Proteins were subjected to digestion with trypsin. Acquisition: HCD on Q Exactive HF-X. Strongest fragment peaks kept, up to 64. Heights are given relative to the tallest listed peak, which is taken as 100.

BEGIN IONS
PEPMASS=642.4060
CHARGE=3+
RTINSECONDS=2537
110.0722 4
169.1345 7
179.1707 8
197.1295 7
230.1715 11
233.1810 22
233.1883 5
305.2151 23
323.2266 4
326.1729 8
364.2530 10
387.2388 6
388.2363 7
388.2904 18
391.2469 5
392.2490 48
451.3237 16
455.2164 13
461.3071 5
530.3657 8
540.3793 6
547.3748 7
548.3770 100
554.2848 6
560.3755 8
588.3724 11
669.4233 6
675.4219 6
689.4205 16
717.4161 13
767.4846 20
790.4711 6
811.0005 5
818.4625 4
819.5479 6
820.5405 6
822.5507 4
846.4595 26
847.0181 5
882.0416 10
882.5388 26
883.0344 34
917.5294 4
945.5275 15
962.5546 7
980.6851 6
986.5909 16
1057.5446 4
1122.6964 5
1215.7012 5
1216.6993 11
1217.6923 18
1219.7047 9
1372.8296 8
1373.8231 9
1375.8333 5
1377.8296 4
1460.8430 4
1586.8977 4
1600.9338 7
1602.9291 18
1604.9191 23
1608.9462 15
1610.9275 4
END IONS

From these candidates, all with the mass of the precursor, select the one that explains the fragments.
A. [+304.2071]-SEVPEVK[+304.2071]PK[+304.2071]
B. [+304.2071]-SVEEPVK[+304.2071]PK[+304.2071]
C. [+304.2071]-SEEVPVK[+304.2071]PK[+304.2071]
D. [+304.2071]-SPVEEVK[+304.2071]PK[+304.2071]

D ([+304.2071]-SPVEEVK[+304.2071]PK[+304.2071]).

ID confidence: high
Peaks accounted for: 169.1345 = int. PV-28, 197.1295 = int. PV, 305.2151 = whole tag, 326.1729 = int. PVE, 364.2530 = a(1), 392.2490 = b(1), 451.3237 = y(1), 455.2164 = int. PVEE, 461.3071 = a(2), 530.3657 = y(2)-18, 540.3793 = y(4)(2+), 548.3770 = y(2), 554.2848 = int. PVEEV, 560.3755 = a(3), 588.3724 = b(3), 669.4233 = y(6)(2+), 689.4205 = b(7)(2+), 717.4161 = b(4), 767.4846 = y(8)(2+), 790.4711 = int. EEVK[+304.2071], 818.4625 = a(5), 846.4595 = b(5), 917.5294 = a(6), 945.5275 = b(6), 980.6851 = y(3), 986.5909 = int. PVEEVK[+304.2071], 1377.8296 = b(7)